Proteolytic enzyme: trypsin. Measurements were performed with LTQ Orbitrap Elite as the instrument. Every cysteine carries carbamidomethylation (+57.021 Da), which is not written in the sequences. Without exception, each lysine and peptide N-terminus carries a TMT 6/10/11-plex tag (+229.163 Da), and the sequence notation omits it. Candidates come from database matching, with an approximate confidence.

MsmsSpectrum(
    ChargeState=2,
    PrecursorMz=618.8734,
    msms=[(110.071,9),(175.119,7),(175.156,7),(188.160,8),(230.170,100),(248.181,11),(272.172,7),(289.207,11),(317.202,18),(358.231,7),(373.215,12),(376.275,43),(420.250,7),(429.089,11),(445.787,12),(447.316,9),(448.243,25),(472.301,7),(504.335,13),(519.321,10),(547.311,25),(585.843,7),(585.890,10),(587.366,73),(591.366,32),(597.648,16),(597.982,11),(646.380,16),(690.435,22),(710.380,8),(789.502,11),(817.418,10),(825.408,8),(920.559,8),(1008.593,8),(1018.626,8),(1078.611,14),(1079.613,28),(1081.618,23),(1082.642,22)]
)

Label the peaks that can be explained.
| m/z | ion |
|---|---|
| 230.170 | whole tag |
| 289.207 | a1 |
| 317.202 | b1 |
| 376.275 | y1 |
| 420.250 | a2 |
| 447.316 | y2 |
| 448.243 | b2 |
| 504.335 | y3 |
| 519.321 | a3 |
| 547.311 | b3 |
| 591.366 | y4 |
| 646.380 | b4 |
| 690.435 | y5 |
| 789.502 | y6 |

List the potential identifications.
SMVVSGAK
Chance of being right: 0.99
Other contenders: none close

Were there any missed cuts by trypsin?
No missed sites.

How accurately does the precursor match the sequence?
Error in ppm: +0.7 (calculated m/z 618.8729).